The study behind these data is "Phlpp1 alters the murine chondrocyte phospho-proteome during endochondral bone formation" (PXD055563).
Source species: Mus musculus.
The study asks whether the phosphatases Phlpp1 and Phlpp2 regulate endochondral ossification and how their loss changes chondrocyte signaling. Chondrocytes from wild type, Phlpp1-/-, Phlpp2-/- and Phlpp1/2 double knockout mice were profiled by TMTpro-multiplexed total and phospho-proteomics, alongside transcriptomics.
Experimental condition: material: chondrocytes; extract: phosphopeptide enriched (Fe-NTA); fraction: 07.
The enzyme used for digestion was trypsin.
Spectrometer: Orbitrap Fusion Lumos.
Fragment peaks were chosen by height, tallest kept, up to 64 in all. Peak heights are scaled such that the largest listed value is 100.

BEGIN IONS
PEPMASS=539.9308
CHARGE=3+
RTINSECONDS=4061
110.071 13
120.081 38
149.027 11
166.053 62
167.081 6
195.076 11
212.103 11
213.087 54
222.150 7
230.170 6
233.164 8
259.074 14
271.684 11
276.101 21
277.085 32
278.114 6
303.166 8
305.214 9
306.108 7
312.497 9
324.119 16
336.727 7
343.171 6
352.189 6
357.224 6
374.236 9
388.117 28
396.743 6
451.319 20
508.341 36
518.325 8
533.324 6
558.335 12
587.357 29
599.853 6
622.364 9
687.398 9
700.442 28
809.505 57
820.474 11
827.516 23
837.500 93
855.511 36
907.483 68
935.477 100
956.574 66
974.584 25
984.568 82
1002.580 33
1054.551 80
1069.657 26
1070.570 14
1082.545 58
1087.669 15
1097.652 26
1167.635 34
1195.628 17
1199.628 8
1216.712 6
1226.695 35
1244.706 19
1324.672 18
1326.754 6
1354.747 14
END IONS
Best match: [TMTpro]-RGS[Phospho]LHFIEQM[Oxidation]
Certainty: 99%
Alternative assignments: none
Mods: a TMTpro tag on the N-terminus, phosphorylation on S3 and oxidation on M10 | Monoisotopic mass: 1616.7707 Da | Precursor error: -0.1 ppm | Share of listed intensity explained: 55% | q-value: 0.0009 | Taxon: Mus musculus | Measured neutral mass: 1616.771 Da | Stretches of unproven order: R1-S3, L4-H5
Ion assignments:
110.071	H immonium
120.081	F immonium
166.053	y1
276.101	y2-H2O
277.085	y2-NH3
305.214	cleaved tag
343.171	b3^2+
587.357	b3-H3PO4
700.442	b4-H3PO4
837.500	b5-H3PO4
907.483	a5
935.477	b5
984.568	b6-H3PO4
1054.551	a6
1082.545	b6
1097.652	b7-H3PO4
1167.635	a7
1195.628	b7
1226.695	b8-H3PO4
1324.672	b8
1354.747	b9-H3PO4